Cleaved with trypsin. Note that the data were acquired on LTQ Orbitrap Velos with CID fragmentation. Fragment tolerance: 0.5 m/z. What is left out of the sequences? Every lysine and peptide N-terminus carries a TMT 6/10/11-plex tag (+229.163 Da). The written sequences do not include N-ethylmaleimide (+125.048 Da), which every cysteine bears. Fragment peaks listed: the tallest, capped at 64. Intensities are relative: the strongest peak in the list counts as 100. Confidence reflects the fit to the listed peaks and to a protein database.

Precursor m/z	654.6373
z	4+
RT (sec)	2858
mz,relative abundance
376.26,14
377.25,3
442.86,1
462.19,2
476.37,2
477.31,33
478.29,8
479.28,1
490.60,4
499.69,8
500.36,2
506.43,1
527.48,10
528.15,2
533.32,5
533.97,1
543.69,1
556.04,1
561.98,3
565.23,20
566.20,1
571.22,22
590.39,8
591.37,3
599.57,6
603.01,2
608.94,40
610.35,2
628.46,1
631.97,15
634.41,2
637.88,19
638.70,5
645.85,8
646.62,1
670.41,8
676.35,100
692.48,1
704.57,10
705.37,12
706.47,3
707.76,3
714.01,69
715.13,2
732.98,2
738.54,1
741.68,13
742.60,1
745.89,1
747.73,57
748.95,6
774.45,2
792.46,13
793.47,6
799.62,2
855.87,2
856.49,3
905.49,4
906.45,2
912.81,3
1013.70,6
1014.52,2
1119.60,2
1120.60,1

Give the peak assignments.
mz,ion
376.26,y1
477.31,y2
590.39,y3
705.37,y4
792.46,y5
905.49,y6
561.98,b7++
499.69,b10+++
856.49,b12++
571.22,b12+++
912.81,b13++
608.94,b13+++
637.88,b14+++
1013.70,b15++
676.35,b15+++
714.01,b16+++
747.73,y11++ or b17+++
377.25,y1 isotope
478.29,y2 isotope
591.37,y3 isotope
706.47,y4 isotope
793.47,y5 isotope
906.45,y6 isotope

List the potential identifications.
1. KNGGLGHM[Oxidation]NITLLSDITK	0.99

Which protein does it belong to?
Thioredoxin-dependent peroxide reductase, mitochondrial (Prdx3, P20108), residues 150 to 167.

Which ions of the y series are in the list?
y1, y2, y3, y4, y5 and y6.